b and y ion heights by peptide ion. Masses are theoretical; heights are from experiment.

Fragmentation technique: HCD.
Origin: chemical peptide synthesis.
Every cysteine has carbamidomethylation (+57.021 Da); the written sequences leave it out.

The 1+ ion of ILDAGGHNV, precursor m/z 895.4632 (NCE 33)
mz:227.18 ab:12 <b2+>
mz:232.13 ab:20 <y2+>
mz:342.20 ab:13 <b3+>
mz:369.19 ab:100 <y3+>
mz:426.21 ab:35 <y4+>
mz:483.23 ab:44 <y5+>
mz:554.27 ab:56 <y6+>
mz:664.34 ab:96 <b7+>
mz:669.30 ab:36 <y7+>
mz:778.38 ab:65 <b8+>
mz:782.38 ab:19 <y8+>

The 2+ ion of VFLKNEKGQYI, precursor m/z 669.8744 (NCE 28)
mz:132.10 ab:6 <y1+>
mz:247.14 ab:100 <b2+>
mz:295.17 ab:42 <y2+>
mz:360.23 ab:14 <b3+>
mz:490.26 ab:23 <y8++>
mz:522.80 ab:12 <b9++>
mz:546.81 ab:43 <y9++>
mz:602.37 ab:9 <b5+>
mz:604.33 ab:27 <b10++>
mz:608.34 ab:13 <y5+>
mz:620.34 ab:44 <y10++>
mz:731.41 ab:11 <b6+>
mz:737.38 ab:9 <y6+>
mz:851.43 ab:49 <y7+>
mz:859.50 ab:5 <b7+>
mz:916.53 ab:7 <b8+>
mz:979.52 ab:54 <y8+>
mz:1044.58 ab:20 <b9+>
mz:1092.60 ab:44 <y9+>

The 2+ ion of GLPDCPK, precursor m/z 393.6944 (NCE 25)
mz:147.11 ab:1 <y1+>
mz:171.11 ab:8 <b2+>
mz:244.17 ab:2 <y2+>
mz:268.17 ab:1 <b3+>
mz:308.64 ab:100 <y5++>
mz:365.18 ab:1 <y6++>
mz:404.20 ab:5 <y3+>
mz:519.22 ab:6 <y4+>
mz:616.28 ab:38 <y5+>

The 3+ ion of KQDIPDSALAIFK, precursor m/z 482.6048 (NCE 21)
mz:147.11 ab:15 <y1+>
mz:294.18 ab:20 <y2+>
mz:296.20 ab:12 <y5++>
mz:375.23 ab:21 <y7++>
mz:392.70 ab:11 <b7++>
mz:407.27 ab:23 <y3+>
mz:428.21 ab:9 <b8++>
mz:478.30 ab:77 <y4+>
mz:481.27 ab:59 <y9++>
mz:484.76 ab:11 <b9++>
mz:485.27 ab:91 <b4+>
mz:591.39 ab:100 <y5+>
mz:650.35 ab:10 <b12++>
mz:662.42 ab:29 <y6+>
mz:697.35 ab:34 <b6+>
mz:749.46 ab:34 <y7+>
mz:784.38 ab:19 <b7+>
mz:855.42 ab:34 <b8+>
mz:864.48 ab:22 <y8+>